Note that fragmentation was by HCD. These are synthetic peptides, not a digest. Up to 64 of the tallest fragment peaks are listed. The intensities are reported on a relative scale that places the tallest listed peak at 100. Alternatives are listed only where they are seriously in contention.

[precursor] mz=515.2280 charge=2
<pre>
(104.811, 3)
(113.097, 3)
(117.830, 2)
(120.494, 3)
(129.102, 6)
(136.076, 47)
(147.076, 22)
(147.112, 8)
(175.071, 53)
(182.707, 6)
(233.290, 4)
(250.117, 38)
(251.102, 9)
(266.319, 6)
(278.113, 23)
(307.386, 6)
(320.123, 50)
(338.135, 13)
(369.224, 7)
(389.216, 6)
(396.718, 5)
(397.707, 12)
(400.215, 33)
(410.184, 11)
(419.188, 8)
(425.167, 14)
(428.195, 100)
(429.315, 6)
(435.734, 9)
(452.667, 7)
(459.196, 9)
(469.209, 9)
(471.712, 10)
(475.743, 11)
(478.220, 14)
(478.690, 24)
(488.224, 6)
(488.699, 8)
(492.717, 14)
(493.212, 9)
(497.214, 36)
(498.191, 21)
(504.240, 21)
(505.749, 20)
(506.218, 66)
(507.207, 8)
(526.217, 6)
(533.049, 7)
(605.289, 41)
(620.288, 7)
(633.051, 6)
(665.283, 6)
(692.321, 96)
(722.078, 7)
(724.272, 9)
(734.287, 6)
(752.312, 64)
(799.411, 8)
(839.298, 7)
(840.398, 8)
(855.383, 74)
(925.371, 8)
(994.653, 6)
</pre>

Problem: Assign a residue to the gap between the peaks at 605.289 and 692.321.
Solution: The residue matching the gap of 87.032 is serine (S), residue mass 87.032.

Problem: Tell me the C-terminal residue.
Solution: K, lysine.

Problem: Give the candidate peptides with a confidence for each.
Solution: SSYSTDQNK
Confidence in the match: confident, 99%

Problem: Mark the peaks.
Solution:
- y1+, 147.112
- y3+, 389.216
- y4+, 504.240
- y5+, 605.289
- y6+, 692.321
- y7+, 855.383
- y7++, 428.195
- y8++, 471.712
- b2+, 175.071
- b3+, 338.135
- b4+, 425.167
- b5+, 526.217
- y1-H2O+, 129.102
- y7-H2O++, 419.188
- b3-H2O+, 320.123
- a2+, 147.076
- precursor-H2O++, 506.218
- int SY, 251.102
- imm Y, 136.076

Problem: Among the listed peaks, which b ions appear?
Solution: b2, b3, b4 and b5.

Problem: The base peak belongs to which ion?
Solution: Ion: y7++. m/z: 428.195. Corresponds to the last 7 residues (YSTDQNK), charge 2+.

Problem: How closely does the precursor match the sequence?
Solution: We calculate m/z 515.2278, so the error is +0.4 ppm.

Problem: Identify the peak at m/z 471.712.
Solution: You are looking at y8++ at m/z 471.712, which corresponds to the last 8 residues (SYSTDQNK), charge 2+.